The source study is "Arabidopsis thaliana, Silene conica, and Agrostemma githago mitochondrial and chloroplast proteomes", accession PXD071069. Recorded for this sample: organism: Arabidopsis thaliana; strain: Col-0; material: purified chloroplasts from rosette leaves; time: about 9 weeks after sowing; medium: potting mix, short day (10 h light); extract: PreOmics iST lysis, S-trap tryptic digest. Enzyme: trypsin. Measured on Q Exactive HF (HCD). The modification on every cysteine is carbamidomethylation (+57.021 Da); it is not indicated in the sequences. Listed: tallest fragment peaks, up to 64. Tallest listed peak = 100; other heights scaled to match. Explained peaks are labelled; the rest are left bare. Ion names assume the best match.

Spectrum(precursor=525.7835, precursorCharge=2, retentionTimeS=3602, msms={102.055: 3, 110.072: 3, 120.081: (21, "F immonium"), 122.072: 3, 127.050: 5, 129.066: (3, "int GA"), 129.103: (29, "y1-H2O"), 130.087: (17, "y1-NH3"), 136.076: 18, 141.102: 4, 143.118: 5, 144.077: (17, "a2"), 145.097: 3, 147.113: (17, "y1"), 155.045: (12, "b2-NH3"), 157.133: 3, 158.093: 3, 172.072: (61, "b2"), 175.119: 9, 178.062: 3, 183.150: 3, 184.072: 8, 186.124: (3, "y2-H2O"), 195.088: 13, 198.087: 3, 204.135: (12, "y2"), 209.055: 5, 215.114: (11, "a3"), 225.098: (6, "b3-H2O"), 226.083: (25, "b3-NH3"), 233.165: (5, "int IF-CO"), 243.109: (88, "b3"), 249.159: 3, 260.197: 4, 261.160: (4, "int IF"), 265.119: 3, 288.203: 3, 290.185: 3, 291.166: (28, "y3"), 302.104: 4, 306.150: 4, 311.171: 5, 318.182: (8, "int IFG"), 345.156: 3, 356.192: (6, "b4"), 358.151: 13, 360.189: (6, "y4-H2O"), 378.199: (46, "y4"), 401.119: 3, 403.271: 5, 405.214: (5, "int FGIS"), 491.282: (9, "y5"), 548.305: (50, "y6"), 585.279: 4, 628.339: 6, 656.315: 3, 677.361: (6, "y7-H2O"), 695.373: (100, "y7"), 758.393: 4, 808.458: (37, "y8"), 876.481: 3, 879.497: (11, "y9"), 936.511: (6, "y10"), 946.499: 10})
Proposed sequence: NGAIFGISSGK (0.99)
Modifications: none; Formula: C46H75N13O15; Precursor error: +1.8 ppm; Bond coverage: 10 of 10; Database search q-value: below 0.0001; Precursor neutral mass: 1049.552 Da